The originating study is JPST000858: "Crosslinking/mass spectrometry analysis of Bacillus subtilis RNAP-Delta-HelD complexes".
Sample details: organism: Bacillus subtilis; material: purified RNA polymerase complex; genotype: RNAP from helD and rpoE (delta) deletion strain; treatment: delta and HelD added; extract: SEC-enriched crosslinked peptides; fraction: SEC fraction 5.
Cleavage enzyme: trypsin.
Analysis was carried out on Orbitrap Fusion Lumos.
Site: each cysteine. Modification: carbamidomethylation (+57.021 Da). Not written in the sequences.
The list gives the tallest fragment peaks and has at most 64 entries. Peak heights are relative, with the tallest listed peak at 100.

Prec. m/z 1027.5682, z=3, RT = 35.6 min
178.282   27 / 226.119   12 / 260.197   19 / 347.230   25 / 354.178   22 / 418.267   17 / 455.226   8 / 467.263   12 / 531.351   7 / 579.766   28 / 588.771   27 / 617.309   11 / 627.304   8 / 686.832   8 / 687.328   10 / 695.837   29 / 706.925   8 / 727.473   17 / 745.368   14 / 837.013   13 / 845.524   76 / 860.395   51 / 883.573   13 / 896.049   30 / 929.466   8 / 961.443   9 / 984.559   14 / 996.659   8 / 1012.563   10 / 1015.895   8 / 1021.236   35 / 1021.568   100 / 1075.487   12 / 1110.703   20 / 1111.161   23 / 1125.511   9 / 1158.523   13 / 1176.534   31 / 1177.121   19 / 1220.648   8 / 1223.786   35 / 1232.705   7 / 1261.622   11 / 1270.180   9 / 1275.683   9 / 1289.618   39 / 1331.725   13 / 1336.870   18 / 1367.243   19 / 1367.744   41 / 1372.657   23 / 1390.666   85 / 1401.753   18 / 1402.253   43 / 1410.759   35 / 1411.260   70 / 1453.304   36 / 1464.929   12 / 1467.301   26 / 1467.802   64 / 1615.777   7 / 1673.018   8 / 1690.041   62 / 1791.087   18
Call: ERMSIQDTNTITPQQLINIRPVIASIK isolated at M+1
Reliability: probable
Theoretical neutral mass: 3078.6860 Da
Backbone bonds with an ion: 20 of 26
Measured neutral mass: 3079.683 Da (M+1 peak)
Order taken from the database: E1-I5, P13-Q14, P21-V22
Annotation:
  1021.568 parent-NH3³⁺
  1390.666 b12
  845.524 y15²⁺
  1411.260 b25²⁺ 13C
  1467.802 b26²⁺ 13C
  1690.041 y15
  860.395 b7
  1402.253 b25-NH3²⁺
  1367.744 b24²⁺ 13C
  1289.618 b11
  1410.759 b25²⁺
  1223.786 y11
  1021.236 parent-H2O³⁺
  1176.534 b10
  896.049 y16²⁺
  695.837 b12²⁺
  579.766 b10-H2O²⁺
  588.771 b10²⁺
  1467.301 b26²⁺
  347.230 y3
  1372.657 b12-H2O
  354.178 internal-PQQ
  1110.703 y10
  1367.243 b24²⁺
  1177.121 b20²⁺
  260.197 y2
  1401.753 b25-H2O²⁺
  1791.087 y16
  1336.870 y12
  727.473 y7
  418.267 y4
  745.368 b6
  1158.523 b10-H2O
  883.573 y8
  837.013 y15-NH3²⁺
  1331.725 b23²⁺
  1464.929 y13
  467.263 internal-PQQL
  1075.487 b9
  226.119 internal-PQ
  617.309 b5
  1261.622 a11
  687.328 b12-NH3²⁺
  961.443 b8
  455.226 internal-TPQQ
  996.659 y9
  686.832 b12-H2O²⁺
  1673.018 y15-NH3
  1615.777 b14
  531.351 y5